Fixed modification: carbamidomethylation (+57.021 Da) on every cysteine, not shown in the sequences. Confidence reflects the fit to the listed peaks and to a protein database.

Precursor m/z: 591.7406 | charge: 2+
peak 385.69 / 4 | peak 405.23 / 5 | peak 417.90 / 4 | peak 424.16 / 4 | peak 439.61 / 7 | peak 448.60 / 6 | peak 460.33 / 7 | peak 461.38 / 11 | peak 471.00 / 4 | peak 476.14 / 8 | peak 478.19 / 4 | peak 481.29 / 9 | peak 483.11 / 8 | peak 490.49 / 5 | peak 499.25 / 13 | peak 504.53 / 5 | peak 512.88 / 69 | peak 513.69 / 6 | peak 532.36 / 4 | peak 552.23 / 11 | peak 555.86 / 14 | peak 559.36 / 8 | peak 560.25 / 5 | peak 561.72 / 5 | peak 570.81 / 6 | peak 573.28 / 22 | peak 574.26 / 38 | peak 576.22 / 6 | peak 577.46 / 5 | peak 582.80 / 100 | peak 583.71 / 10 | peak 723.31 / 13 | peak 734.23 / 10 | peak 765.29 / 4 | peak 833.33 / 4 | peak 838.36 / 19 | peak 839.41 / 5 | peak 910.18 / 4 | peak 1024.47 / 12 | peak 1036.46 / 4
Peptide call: ASWDM(+15.99)DNAEK
Confidence: confident
Mods: oxidation on M5
Elemental formula: C48H71N13O20S
Monoisotopic mass: 1181.4659 Da
Explained intensity: 52%
Backbone bonds with an ion: 6 of 9
Source protein: peptidylprolyl isomerase (KP509_39G059500, A0A8T2Q1T4)
Residues the ladder does not order: A1-S2, N7-E9
Fragment matches: b4 = 460.33; y4 = 461.38; y8++ = 512.88; y5-NH3 = 559.36; y5 = 576.22; precursor-H2O++ = 582.80; y6 = 723.31; y7 = 838.36; y7 isotope = 839.41; y8 = 1024.47; b9 = 1036.46

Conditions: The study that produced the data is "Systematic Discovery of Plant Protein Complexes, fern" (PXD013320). The sample material stems from Ceratopteris richardii. Conditions of this sample: run type: fraction series; material: frond extract; extract: native extract, size exclusion chromatography. Digestion of the proteins employed trypsin. Acquired on Orbitrap Fusion. Fragment masses are of low resolution, good to about 0.5 m/z.